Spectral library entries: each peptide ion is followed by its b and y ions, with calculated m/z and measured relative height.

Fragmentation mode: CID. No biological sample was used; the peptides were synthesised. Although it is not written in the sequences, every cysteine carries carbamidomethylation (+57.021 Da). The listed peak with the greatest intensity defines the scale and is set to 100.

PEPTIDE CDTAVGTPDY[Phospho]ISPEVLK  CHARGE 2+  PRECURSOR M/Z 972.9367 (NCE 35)
```text
peak 1240.59 / 100.0 "y10"
peak 1398.66 / 87.0 "y12"
peak 547.22 / 22.0 "b5"
peak 672.39 / 18.0 "y6"
peak 585.36 / 17.0 "y5"
peak 705.29 / 17.0 "b7"
peak 1341.63 / 16.0 "y11"
peak 1497.72 / 15.0 "y13"
peak 785.48 / 9.0 "y7"
peak 448.15 / 8.0 "b4"
peak 835.41 / 8.0 "y15^2"
peak 359.27 / 7.0 "y3"
peak 784.88 / 7.0 "y14^2"
peak 1273.48 / 7.0 "b11"
peak 749.37 / 6.0 "y13^2"
peak 1028.51 / 6.0 "y8"
peak 377.11 / 4.0 "b3"
peak 604.24 / 4.0 "b6"
peak 1143.53 / 4.0 "y9"
peak 1360.51 / 4.0 "b12"
peak 514.76 / 3.0 "y8^2"
peak 892.92 / 3.0 "y16^2"
peak 917.37 / 3.0 "b9"
peak 1568.76 / 3.0 "y14"
peak 1685.68 / 3.0 "b15"
peak 1798.76 / 3.0 "b16"
peak 488.31 / 2.0 "y4"
peak 671.32 / 2.0 "y11^2"
peak 802.34 / 2.0 "b8"
peak 1160.40 / 2.0 "b10"
peak 276.06 / 1.0 "b2"
peak 572.27 / 1.0 "y9^2"
peak 1457.57 / 1.0 "b13"
```

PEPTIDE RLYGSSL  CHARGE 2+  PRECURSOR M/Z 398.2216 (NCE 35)
```text
peak 664.34 / 100.0 "b6"
peak 577.31 / 47.0 "b5"
peak 219.13 / 32.0 "y2"
peak 132.10 / 22.0 "y1"
peak 270.19 / 16.0 "b2"
peak 433.26 / 14.0 "b3"
peak 526.25 / 14.0 "y5"
peak 490.28 / 8.0 "b4"
peak 363.19 / 7.0 "y4"
peak 306.17 / 4.0 "y3"
peak 332.67 / 3.0 "b6^2"
peak 289.16 / 1.0 "b5^2"
```

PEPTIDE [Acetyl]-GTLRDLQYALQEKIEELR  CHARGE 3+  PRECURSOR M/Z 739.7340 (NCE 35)
```text
peak 826.44 / 100.0 "b7"
peak 659.37 / 88.0 "y5"
peak 965.50 / 81.0 "b16^2"
peak 1060.54 / 80.0 "b9"
peak 288.20 / 64.0 "y2"
peak 916.51 / 58.0 "y7"
peak 787.47 / 55.0 "y6"
peak 989.51 / 53.0 "b8"
peak 1173.63 / 53.0 "b10"
peak 1044.57 / 47.0 "y8"
peak 546.29 / 40.0 "y4"
peak 495.26 / 37.0 "b8^2"
peak 836.46 / 26.0 "b14^2"
peak 900.98 / 24.0 "b15^2"
peak 1157.65 / 23.0 "y9"
peak 1301.68 / 22.0 "b11"
peak 1430.73 / 22.0 "b12"
peak 417.25 / 21.0 "y3"
peak 579.33 / 21.0 "y9^2"
peak 698.38 / 18.0 "b6"
peak 585.30 / 15.0 "b5"
peak 816.95 / 14.0 "y13^2"
peak 614.85 / 12.0 "y10^2"
peak 696.38 / 12.0 "y11^2"
peak 394.24 / 10.0 "y6^2"
peak 530.77 / 10.0 "b9^2"
peak 874.46 / 10.0 "y14^2"
peak 715.87 / 8.0 "b12^2"
peak 1228.69 / 6.0 "y10"
peak 413.72 / 5.0 "b7^2"
peak 470.27 / 5.0 "b4"
peak 349.70 / 4.0 "b6^2"
peak 587.32 / 4.0 "b10^2"
peak 1009.06 / 4.0 "y16^2"
peak 458.76 / 3.0 "y7^2"
peak 522.79 / 3.0 "y8^2"
peak 760.41 / 2.0 "y12^2"
peak 952.52 / 2.0 "y15^2"
peak 1391.75 / 2.0 "y11"
peak 1558.82 / 1.0 "b13"
```

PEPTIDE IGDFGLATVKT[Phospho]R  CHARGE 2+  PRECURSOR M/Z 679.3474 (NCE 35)
```text
peak 1002.56 / 100.0 "b10"
peak 536.78 / 80.0 "y9^2"
peak 755.38 / 67.0 "y6"
peak 484.23 / 66.0 "y3"
peak 603.31 / 57.0 "b6"
peak 874.47 / 41.0 "b9"
peak 594.29 / 31.0 "y10^2"
peak 583.30 / 30.0 "y4"
peak 925.49 / 26.0 "y8"
peak 490.23 / 21.0 "b5"
peak 286.14 / 17.0 "b3"
peak 622.81 / 17.0 "y11^2"
peak 775.40 / 17.0 "b8"
peak 868.47 / 16.0 "y7"
peak 501.78 / 13.0 "b10^2"
peak 592.29 / 11.0 "b11^2"
peak 1072.56 / 11.0 "y9"
peak 433.21 / 9.0 "b4"
peak 1183.58 / 7.0 "b11"
peak 356.13 / 6.0 "y2"
peak 463.25 / 4.0 "y8^2"
peak 684.34 / 4.0 "y5"
peak 434.74 / 3.0 "y7^2"
peak 378.19 / 2.0 "y6^2"
peak 1187.58 / 1.0 "y10"
```

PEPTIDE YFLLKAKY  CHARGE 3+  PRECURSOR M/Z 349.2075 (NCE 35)
```text
peak 441.78 / 100.0 "y7^2"
peak 368.24 / 79.0 "y6^2"
peak 311.14 / 14.0 "b2"
peak 182.08 / 6.0 "y1"
peak 381.21 / 6.0 "y3"
peak 509.31 / 6.0 "y4"
peak 191.11 / 5.0 "y3^2"
peak 255.16 / 4.0 "y4^2"
peak 424.22 / 4.0 "b3"
peak 622.39 / 4.0 "y5"
peak 432.77 / 3.0 "b7^2"
```

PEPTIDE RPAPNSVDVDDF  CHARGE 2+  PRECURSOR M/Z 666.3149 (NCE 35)
```text
peak 583.78 / 100.0 "b11^2"
peak 936.49 / 44.0 "b9"
peak 722.39 / 32.0 "b7"
peak 837.42 / 25.0 "b8"
peak 526.26 / 21.0 "b10^2"
peak 1051.52 / 21.0 "b10"
peak 610.24 / 20.0 "y5"
peak 468.75 / 12.0 "b9^2"
peak 396.14 / 11.0 "y3"
peak 495.21 / 10.0 "y4"
peak 1007.43 / 9.0 "y9"
peak 1078.47 / 8.0 "y10"
peak 1166.54 / 8.0 "b11"
peak 254.16 / 7.0 "b2"
peak 623.33 / 7.0 "b6"
peak 281.11 / 6.0 "y2"
peak 325.20 / 5.0 "b3"
peak 419.21 / 3.0 "b8^2"
peak 536.29 / 3.0 "b5"
peak 796.34 / 1.0 "y7"
```

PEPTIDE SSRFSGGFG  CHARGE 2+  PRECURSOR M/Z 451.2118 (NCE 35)
```text
peak 413.70 / 100.0 "b8^2"
peak 679.32 / 26.0 "b7"
peak 223.11 / 13.0 "y2"
peak 565.27 / 12.0 "b5"
peak 337.15 / 9.0 "y4"
peak 331.17 / 7.0 "b3"
peak 622.29 / 7.0 "b6"
peak 424.18 / 6.0 "y5"
peak 478.24 / 5.0 "b4"
peak 727.35 / 4.0 "y7"
peak 280.13 / 3.0 "y3"
peak 571.25 / 3.0 "y6"
peak 340.16 / 2.0 "b7^2"
peak 407.70 / 2.0 "y8^2"
peak 826.38 / 2.0 "b8"
```

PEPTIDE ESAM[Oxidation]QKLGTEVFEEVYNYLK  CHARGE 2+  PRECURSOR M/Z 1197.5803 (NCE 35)
```text
peak 1590.77 / 100.0 "y13"
peak 1054.02 / 75.0 "y17^2"
peak 1703.85 / 50.0 "y14"
peak 804.39 / 33.3 "b7"
peak 928.48 / 33.3 "y7"
peak 1133.06 / 33.3 "y19^2"
peak 1303.66 / 33.3 "y10"
peak 700.37 / 25.0 "y5"
peak 929.43 / 25.0 "b16^2"
peak 1057.52 / 25.0 "y8"
peak 1432.70 / 25.0 "y11"
peak 799.43 / 16.7 "y6"
peak 852.43 / 16.7 "y14^2"
peak 962.46 / 16.7 "b9"
peak 980.51 / 16.7 "y16^2"
peak 1067.99 / 16.7 "b18^2"
peak 1089.54 / 16.7 "y18^2"
peak 1091.50 / 16.7 "b10"
peak 1204.59 / 16.7 "y9"
peak 1533.75 / 16.7 "y12"
peak 1694.79 / 16.7 "b15"
peak 537.30 / 8.3 "y4"
peak 652.33 / 8.3 "y10^2"
peak 916.48 / 8.3 "y15^2"
peak 986.45 / 8.3 "b17^2"
peak 1337.64 / 8.3 "b12"
peak 1466.68 / 8.3 "b13"
peak 1595.73 / 8.3 "b14"
peak 1831.95 / 8.3 "y15"
```

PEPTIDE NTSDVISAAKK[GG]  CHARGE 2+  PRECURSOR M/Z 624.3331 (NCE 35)
```text
peak 731.44 / 100.0 "y6"
peak 618.36 / 71.0 "y5"
peak 517.23 / 48.0 "b5"
peak 460.29 / 39.0 "y3"
peak 531.32 / 37.0 "y4"
peak 567.31 / 35.0 "y10^2"
peak 389.25 / 25.0 "y2"
peak 1032.57 / 24.0 "y9"
peak 261.16 / 20.0 "y1"
peak 830.51 / 20.0 "y7"
peak 945.54 / 17.0 "y8"
peak 418.16 / 15.0 "b4"
peak 859.42 / 12.0 "b9"
peak 216.10 / 10.0 "b2"
peak 788.38 / 10.0 "b8"
peak 717.34 / 8.0 "b7"
peak 987.51 / 8.0 "b10"
peak 630.31 / 4.0 "b6"
peak 303.13 / 2.0 "b3"
peak 415.76 / 2.0 "y7^2"
peak 473.27 / 2.0 "y8^2"
peak 1133.62 / 1.0 "y10"
```

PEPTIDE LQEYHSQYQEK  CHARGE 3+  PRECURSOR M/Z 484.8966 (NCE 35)
```text
peak 606.27 / 100.0 "y9^2"
peak 670.30 / 32.0 "y10^2"
peak 541.75 / 19.0 "y8^2"
peak 242.15 / 16.0 "b2"
peak 460.22 / 7.0 "y7^2"
peak 653.79 / 4.0 "b10^2"
peak 371.19 / 3.0 "b3"
peak 391.69 / 3.0 "y6^2"
peak 589.27 / 3.0 "b9^2"
peak 782.37 / 3.0 "y6"
peak 336.16 / 2.0 "b5^2"
peak 567.28 / 2.0 "y4"
peak 443.71 / 1.0 "b7^2"
peak 534.26 / 1.0 "b4"
peak 695.34 / 1.0 "y5"
```

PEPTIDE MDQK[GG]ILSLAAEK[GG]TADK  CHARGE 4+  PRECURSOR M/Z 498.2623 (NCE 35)
```text
peak 630.84 / 100.0 "y11^2"
peak 574.30 / 75.0 "y10^2"
peak 422.22 / 38.0 "b6^2"
peak 474.24 / 28.0 "y8^2"
peak 620.33 / 22.0 "y15^3"
peak 420.90 / 20.0 "y11^3"
peak 365.68 / 17.0 "b5^2"
peak 687.39 / 17.0 "y12^2"
peak 730.36 / 15.0 "b5"
peak 434.22 / 14.0 "y4"
peak 530.79 / 14.0 "y9^2"
peak 438.72 / 11.0 "y7^2"
peak 465.74 / 11.0 "b7^2"
peak 617.27 / 11.0 "b4"
peak 309.14 / 10.0 "b4^2"
peak 581.99 / 10.0 "y14^3"
peak 375.13 / 5.0 "b3"
peak 383.20 / 5.0 "y10^3"
peak 458.59 / 5.0 "y12^3"
peak 522.28 / 5.0 "b8^2"
peak 557.80 / 5.0 "b9^2"
peak 333.18 / 4.0 "y3"
peak 403.21 / 4.0 "y6^2"
peak 539.31 / 4.0 "y13^3"
peak 576.97 / 4.0 "b14^3"
peak 593.32 / 4.0 "b10^2"
peak 247.07 / 3.0 "b2"
peak 262.14 / 3.0 "y2"
peak 338.68 / 3.0 "y5^2"
peak 676.36 / 3.0 "y5"
peak 805.41 / 3.0 "y6"
peak 876.44 / 3.0 "y7"
peak 354.19 / 2.0 "y9^3"
peak 519.61 / 2.0 "b12^3"
peak 553.29 / 2.0 "b13^3"
peak 657.84 / 2.0 "b11^2"
peak 843.44 / 2.0 "b6"
peak 947.48 / 2.0 "y8"
peak 217.62 / 1.0 "y4^2"
peak 316.50 / 1.0 "y8^3"
peak 778.91 / 1.0 "b12^2"
```

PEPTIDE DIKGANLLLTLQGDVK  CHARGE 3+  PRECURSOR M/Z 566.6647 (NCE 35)
```text
peak 546.29 / 100.0 "y5"
peak 760.42 / 81.0 "y7"
peak 418.23 / 65.0 "y4"
peak 469.79 / 64.0 "b9^2"
peak 726.91 / 58.0 "b14^2"
peak 659.37 / 52.0 "y6"
peak 520.31 / 50.0 "b10^2"
peak 825.48 / 45.0 "b8"
peak 640.88 / 44.0 "b12^2"
peak 437.26 / 37.0 "y8^2"
peak 712.40 / 31.0 "b7"
peak 246.18 / 29.0 "y2"
peak 413.25 / 27.0 "b8^2"
peak 735.44 / 26.0 "y14^2"
peak 380.71 / 22.0 "y7^2"
peak 873.50 / 22.0 "y8"
peak 776.44 / 18.0 "b15^2"
peak 938.57 / 18.0 "b9"
peak 669.39 / 17.0 "b13^2"
peak 599.31 / 12.0 "b6"
peak 576.85 / 11.0 "b11^2"
peak 361.21 / 10.0 "y3"
peak 229.12 / 9.0 "b2"
peak 485.27 / 9.0 "b5"
peak 1039.61 / 9.0 "b10"
peak 330.19 / 8.0 "y6^2"
peak 493.80 / 8.0 "y9^2"
peak 550.34 / 7.0 "y10^2"
peak 356.70 / 6.0 "b7^2"
peak 243.14 / 4.0 "b5^2"
peak 273.65 / 3.0 "y5^2"
peak 357.21 / 3.0 "b3"
peak 300.16 / 2.0 "b6^2"
peak 414.23 / 2.0 "b4"
peak 791.98 / 2.0 "y15^2"
peak 1152.70 / 1.0 "b11"
```

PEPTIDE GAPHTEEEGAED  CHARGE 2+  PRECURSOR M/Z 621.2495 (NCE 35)
```text
peak 554.73 / 100.0 "b11^2"
peak 979.41 / 36.0 "b10"
peak 490.21 / 18.0 "b10^2"
peak 557.22 / 18.0 "y10^2"
peak 851.35 / 13.0 "b8"
peak 722.31 / 9.0 "b7"
peak 391.15 / 6.0 "y4"
peak 520.19 / 6.0 "y5"
peak 593.27 / 6.0 "b6"
peak 263.09 / 5.0 "y2"
peak 778.27 / 5.0 "y7"
peak 908.37 / 5.0 "b9"
peak 464.23 / 3.0 "b5"
peak 363.18 / 2.0 "b4"
peak 454.69 / 2.0 "b9^2"
peak 508.69 / 2.0 "y9^2"
peak 879.32 / 2.0 "y8"
peak 1108.45 / 2.0 "b11"
peak 649.23 / 1.0 "y6"
```